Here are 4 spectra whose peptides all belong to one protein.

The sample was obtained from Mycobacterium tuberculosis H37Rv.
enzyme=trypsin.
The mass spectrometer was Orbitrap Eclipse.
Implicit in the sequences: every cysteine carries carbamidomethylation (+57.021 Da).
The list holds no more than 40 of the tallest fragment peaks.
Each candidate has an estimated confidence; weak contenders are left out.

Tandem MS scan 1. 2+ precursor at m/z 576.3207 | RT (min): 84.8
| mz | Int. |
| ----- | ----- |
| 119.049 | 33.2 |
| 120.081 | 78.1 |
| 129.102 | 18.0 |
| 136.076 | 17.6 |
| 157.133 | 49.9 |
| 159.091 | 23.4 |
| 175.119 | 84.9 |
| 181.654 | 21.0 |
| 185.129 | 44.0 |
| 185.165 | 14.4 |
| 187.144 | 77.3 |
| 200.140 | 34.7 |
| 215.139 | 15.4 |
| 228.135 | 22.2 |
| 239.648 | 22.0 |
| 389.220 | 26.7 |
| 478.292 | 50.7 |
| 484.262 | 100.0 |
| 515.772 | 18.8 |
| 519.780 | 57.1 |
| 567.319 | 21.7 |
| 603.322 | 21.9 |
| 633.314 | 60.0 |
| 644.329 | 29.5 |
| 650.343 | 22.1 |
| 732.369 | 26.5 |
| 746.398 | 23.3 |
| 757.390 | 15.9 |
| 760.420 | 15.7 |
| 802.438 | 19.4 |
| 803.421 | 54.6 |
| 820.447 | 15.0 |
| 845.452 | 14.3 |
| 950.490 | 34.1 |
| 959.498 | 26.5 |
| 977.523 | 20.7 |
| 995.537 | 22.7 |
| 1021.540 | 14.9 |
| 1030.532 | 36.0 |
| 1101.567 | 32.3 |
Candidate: LAFGIGDFRR
Confidence in the match: 98%
Alternatives: none close
Explained peaks:
y(8)(2+)	484.262
y(1)	175.119
imm. F	120.081
y(5)-NH3	633.314
y(9)(2+)	519.780
b(8)-H2O	803.421
y(3)	478.292
a(2)	157.133
b(2)	185.129
y(8)-NH3	950.490
b(4)	389.220
y(6)-NH3	746.398
GIG internal	228.135
y(5)	650.343
prec-H2O(2+)	567.319
b(9)	977.523
y(7)-H2O	802.438
y(7)	820.447
Likely interfering peptide: TLNIWAANLEANKDR, charge 3, m/z 576.97; its peaks: b(2) 215.139, y(5) 603.322, y(6) 732.369, y(7) 845.452, y(8) 959.498, y(9) 1030.532, y(10) 1101.567

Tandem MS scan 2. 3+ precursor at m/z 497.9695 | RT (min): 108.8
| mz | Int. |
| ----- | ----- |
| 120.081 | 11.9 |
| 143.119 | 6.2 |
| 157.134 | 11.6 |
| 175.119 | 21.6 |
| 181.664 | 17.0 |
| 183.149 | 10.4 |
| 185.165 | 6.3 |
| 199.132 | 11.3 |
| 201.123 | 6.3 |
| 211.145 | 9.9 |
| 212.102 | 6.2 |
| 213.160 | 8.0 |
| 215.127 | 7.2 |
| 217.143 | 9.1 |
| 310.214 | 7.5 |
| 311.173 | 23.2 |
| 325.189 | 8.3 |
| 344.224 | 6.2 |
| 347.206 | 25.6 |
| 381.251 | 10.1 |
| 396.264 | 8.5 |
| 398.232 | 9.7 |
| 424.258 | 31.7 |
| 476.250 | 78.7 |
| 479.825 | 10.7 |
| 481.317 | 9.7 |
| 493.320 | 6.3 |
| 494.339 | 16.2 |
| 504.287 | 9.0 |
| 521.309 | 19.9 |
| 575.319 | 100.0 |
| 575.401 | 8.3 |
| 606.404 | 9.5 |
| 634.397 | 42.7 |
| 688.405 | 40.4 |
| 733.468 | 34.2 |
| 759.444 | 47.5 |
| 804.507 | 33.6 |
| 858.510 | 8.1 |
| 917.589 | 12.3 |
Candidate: LPNVPIVALVETAR
Confidence in the match: 98%
Alternatives: none close
Explained peaks:
y(5)	575.319
y(4)	476.250
y(7)	759.444
b(6)	634.397
y(6)	688.405
b(7)	733.468
b(8)	804.507
b(4)	424.258
y(3)	347.206
PNV internal	311.173
y(1)	175.119
b(5)	521.309
PIVAL internal	494.339
b(9)	917.589
a(2)	183.149
PIVA internal	381.251
b(2)	211.145
a(6)	606.404
b(5)-NH3	504.287
a(4)	396.264
b(3)	325.189
y(8)	858.510
IV internal	213.160
VPI internal	310.214
a(5)	493.320
IV-CO internal	185.165

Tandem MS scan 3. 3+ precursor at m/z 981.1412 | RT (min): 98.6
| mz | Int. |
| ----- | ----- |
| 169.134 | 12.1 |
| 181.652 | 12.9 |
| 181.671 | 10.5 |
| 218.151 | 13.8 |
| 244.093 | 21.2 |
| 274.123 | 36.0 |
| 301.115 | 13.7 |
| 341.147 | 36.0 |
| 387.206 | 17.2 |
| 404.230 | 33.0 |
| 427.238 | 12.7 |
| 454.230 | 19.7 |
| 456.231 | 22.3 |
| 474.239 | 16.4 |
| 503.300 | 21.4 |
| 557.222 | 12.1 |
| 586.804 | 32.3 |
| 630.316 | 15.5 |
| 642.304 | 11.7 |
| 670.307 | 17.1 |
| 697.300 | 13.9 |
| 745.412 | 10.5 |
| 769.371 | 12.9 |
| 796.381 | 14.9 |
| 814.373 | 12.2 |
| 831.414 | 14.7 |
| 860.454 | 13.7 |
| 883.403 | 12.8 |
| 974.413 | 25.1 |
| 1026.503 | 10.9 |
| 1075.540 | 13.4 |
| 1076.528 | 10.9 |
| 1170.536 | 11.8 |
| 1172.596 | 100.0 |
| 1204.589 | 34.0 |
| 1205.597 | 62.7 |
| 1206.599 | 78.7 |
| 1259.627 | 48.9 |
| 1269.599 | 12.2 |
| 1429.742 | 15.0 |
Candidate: ICLSPDQCPVVNEGLSPSQDEIVWAK
Confidence in the match: 99%
Alternatives: none close
Explained peaks:
y(10)	1172.596
y(11)	1259.627
b(2)	274.123
PDQ internal	341.147
y(3)	404.230
y(10)(2+)	586.804
b(8)	974.413
b(4)-H2O	456.231
y(4)	503.300
DQ internal	244.093
b(3)	387.206
PSQDEI internal	670.307
b(4)	474.239
y(11)(2+)	630.316
y(13)	1429.742
PDQCPV internal	697.300
y(2)	218.151
NEG internal	301.115
y(7)	860.454
y(9)	1075.540
b(7)	814.373
b(11)	1269.599
PSQDE internal	557.222
b(10)	1170.536

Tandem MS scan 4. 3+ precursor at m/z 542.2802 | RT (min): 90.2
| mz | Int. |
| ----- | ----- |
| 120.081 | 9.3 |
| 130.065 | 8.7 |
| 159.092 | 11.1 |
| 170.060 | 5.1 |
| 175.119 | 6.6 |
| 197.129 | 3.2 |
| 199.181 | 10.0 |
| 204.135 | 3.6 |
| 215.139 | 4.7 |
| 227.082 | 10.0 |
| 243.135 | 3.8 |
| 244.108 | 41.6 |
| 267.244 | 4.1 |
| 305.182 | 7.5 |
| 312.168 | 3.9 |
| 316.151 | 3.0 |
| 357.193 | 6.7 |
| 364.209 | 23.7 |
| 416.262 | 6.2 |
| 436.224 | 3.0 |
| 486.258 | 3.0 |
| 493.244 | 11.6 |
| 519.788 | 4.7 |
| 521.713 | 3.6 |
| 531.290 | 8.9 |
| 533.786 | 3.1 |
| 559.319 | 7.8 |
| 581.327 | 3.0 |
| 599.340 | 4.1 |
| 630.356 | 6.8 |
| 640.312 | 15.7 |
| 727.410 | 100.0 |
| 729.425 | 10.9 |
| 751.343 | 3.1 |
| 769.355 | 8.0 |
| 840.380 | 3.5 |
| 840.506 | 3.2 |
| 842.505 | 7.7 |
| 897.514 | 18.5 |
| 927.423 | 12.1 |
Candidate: LIEATAVSAEFGMTGK
Confidence in the match: 99%
Alternatives: none close
Explained peaks:
y(6)	640.312
y(9)	927.423
y(5)	493.244
a(2)	199.181
imm. F	120.081
y(7)	769.355
y(3)	305.182
b(6)	599.340
y(2)	204.135
y(7)-H2O	751.343
b(6)-H2O	581.327
y(4)	436.224
Likely interfering peptide: WGLPVDQLR, charge 2, m/z 542.30; its peaks: y(1) 175.119, b(2) 244.108, b(3) 357.193, y(3) 416.262, y(4) 531.290, y(5) 630.356, y(6) 727.410, y(8) 897.514

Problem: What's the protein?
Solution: Conserved protein (Rv3075c, I6YF40).

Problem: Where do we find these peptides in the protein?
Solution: LPNVPIVALVETAR (126-139), LAFGIGDFRR (156-165), LIEATAVSAEFGMTGK (208-223), ICLSPDQCPVVNEGLSPSQDEIVWAK (224-249).

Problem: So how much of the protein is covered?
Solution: 21%, that is 66 of 307 residues.